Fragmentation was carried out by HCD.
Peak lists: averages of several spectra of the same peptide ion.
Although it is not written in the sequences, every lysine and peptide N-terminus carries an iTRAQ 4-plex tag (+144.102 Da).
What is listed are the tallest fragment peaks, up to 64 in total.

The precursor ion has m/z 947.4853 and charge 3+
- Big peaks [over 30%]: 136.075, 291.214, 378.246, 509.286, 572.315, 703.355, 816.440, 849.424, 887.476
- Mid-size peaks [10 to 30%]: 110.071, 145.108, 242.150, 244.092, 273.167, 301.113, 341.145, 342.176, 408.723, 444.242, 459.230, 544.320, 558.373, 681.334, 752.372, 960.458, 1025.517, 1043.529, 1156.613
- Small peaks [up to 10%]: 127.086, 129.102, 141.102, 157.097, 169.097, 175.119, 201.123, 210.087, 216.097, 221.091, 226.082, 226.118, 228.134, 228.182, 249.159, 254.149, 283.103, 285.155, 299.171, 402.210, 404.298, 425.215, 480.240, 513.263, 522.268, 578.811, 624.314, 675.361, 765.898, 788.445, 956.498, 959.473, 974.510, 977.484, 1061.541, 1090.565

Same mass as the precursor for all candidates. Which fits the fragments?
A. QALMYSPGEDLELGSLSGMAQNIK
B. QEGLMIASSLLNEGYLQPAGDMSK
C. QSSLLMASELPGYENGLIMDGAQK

Choice B, QEGLMIASSLLNEGYLQPAGDMSK.

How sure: confident, 99%
Peak assignments: 136.08 -> imm. Y | 141.10 -> internal-PA-CO | 145.11 -> cleaved tag | 169.10 -> internal-PA | 201.12 -> internal-SL | 216.10 -> internal-NE-CO | 221.09 -> internal-GY | 226.08 -> internal-NE-H2O | 226.12 -> internal-QP | 228.13 -> internal-LN | 242.15 -> internal-LQ | 244.09 -> internal-NE | 273.17 -> b1 | 283.10 -> internal-NEG-H2O | 291.21 -> y1 | 301.11 -> internal-NEG | 341.15 -> internal-PAGD | 378.25 -> y2 | 402.21 -> b2 | 425.22 -> y7^2 | 459.23 -> b3 | 480.24 -> y8-H2O^2 | 509.29 -> y3 | 544.32 -> a4 | 572.32 -> b4 | 624.31 -> y4 | 675.36 -> a5 | 681.33 -> y5 | 703.36 -> b5 | 752.37 -> y6 | 788.45 -> a6 | 816.44 -> b6 | 849.42 -> y7 | 887.48 -> b7 | 956.50 -> b8-H2O | 959.47 -> y8-H2O | 960.46 -> y8-NH3 | 974.51 -> b8 | 977.48 -> y8 | 1043.53 -> b9-H2O | 1061.54 -> b9 | 1090.57 -> y9 | 1156.61 -> b10-H2O